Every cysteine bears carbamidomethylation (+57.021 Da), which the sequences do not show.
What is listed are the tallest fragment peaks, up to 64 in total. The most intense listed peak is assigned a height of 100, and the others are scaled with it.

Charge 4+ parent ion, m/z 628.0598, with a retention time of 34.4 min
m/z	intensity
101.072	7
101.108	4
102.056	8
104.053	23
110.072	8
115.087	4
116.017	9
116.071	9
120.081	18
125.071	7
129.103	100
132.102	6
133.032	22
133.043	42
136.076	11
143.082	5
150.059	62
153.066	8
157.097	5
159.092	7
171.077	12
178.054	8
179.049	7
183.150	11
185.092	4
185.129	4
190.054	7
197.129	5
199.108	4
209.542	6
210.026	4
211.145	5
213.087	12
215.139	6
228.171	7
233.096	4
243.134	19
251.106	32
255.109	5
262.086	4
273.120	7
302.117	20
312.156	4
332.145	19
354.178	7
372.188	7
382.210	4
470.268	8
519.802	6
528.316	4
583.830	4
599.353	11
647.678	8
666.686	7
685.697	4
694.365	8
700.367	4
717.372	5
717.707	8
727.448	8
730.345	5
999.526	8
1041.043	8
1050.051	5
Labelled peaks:
mz,ion
101.072,immonium Q
101.108,a1
102.056,immonium E
104.053,immonium M
120.081,immonium F
133.043,immonium C(cam)
150.059,y1
211.145,b2-NH3
228.171,b2
233.096,y2-H2O
251.106,y2
255.109,int(GNT-H2O)
273.120,int(GNT)
312.156,int(PDV)
372.188,int(VGNT)
382.210,b4-NH3
470.268,b9^2
519.802,b10^2
583.830,b11^2
599.353,b6
647.678,b17^3
666.686,b18^3
700.367,b19^3
727.448,b7
999.526,b18^2
1041.043,b19-H2O^2
1050.051,b19^2
Candidate: KVGNTVKPDVQFLRNEDGTCTM (99%)
Modifications: only the fixed ones
Formula: C105H173N31O36S2
Precursor mass error: +0.0 ppm
Bond coverage: 11 of 21
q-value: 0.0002
Residues the ladder does not order: K1-V2, G3-V6, P8-D9, F12-D17

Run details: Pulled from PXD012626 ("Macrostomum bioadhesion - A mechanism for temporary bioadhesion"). The sample analysed here came from Macrostomum lignano. Conditions of this sample: strain: DV1; material: tail tissue; extract: deglycosylated. The peptides come from proteins digested with Lys-N. Acquired on Q Exactive with HCD.